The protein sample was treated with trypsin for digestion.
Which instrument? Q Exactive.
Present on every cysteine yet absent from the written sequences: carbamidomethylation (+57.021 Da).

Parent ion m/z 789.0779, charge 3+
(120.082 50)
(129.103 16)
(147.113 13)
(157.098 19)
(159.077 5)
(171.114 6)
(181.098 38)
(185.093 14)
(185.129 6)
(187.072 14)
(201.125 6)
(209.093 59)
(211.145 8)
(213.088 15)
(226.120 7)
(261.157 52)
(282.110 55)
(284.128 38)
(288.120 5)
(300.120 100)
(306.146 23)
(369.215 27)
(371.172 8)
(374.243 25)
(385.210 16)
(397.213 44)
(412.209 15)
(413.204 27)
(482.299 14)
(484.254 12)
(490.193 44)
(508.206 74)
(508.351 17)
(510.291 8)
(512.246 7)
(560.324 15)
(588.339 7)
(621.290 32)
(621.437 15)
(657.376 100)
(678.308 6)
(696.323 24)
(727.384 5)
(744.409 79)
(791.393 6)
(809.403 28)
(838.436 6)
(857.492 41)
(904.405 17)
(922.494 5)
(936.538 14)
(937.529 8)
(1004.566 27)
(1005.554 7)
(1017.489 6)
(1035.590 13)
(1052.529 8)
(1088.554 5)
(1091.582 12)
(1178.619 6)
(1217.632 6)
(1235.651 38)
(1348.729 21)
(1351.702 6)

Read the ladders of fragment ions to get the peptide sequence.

Given a precursor m/z of 789.0779 and a charge of 3+, the neutral mass equals 2364.212 Da.

y ladder (C-terminus first), start = water + proton (19.018):
y1 147.113: +128.095 = K
y2 261.157: +114.044 = N
y3 374.243: +113.086 = L/I
y4 560.324: +186.081 = W
y5 657.376: +97.052 = P
y6 744.409: +87.033 = S
y7 857.492: +113.083 = L/I
y8 1004.566: +147.074 = F
y9 1091.582: +87.016 = S
y10 1178.619: +87.037 = S
y11 1235.651: +57.032 = G
y12 1348.729: +113.078 = L/I
Subtract the last y ion from the whole peptide (MH+): 1016.49 = residues not identified by this step

b series from the N-terminal end, starting value H+ (1.007):
b2 209.093: +208.086 = a gap (could be A + H, in either order)
b3 306.146: +97.053 = P
b5 508.206: +202.060 = a gap (could be A + M, or D + S, in either order)
b6 621.290: +113.084 = L/I
b? 904.405: +283.115 = a gap (could be P + W, in either order)
b? 1017.489: +113.084 = L/I

So far the sequence reads [gap 208.086]P[gap 202.060]L[gap 283.115]LLGSSFLSPWLNK, with masses in place of the unread parts. Each L may be isoleucine.

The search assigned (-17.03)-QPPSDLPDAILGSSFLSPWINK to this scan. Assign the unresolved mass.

208.086 Da is (-17.03)-QP, whose residues add up to 208.085.
202.060 Da is SD, whose residues add up to 202.059.
283.115 Da is PDA, whose residues add up to 283.117.
Whole peptide: calculated 2364.200 Da, measured 2364.212.

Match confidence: 0.99
Fragment ions: [(147.113, "y1"), (261.157, "y2"), (374.243, "y3"), (560.324, "y4"), (657.376, "y5"), (744.409, "y6"), (857.492, "y7"), (1004.566, "y8"), (1091.582, "y9"), (1178.619, "y10"), (1235.651, "y11"), (1348.729, "y12"), (209.093, "b2"), (306.146, "b3"), (508.206, "b5"), (621.290, "b6"), (904.405, "b9"), (1017.489, "b10"), (129.103, "y1-H2O"), (727.384, "y6-NH3"), (1217.632, "y11-H2O"), (490.193, "b5-H2O"), (181.098, "a2"), (157.098, "int(PS-CO)"), (159.077, "int(DA-CO)"), (171.114, "int(LG)"), (185.093, "int(PS)"), (185.129, "int(AI)"), (187.072, "int(DA)"), (201.125, "int(LS)"), (211.145, "int(LP)"), (213.088, "int(PD)"), (282.110, "int(PSD-H2O)"), (284.128, "int(PDA)"), (300.120, "int(PSD)"), (371.172, "int(SPW)"), (397.213, "int(LPDA)"), (413.204, "int(PSDL)"), (484.254, "int(LSPW)"), (510.291, "int(PDAIL)"), (120.082, "imm. F")]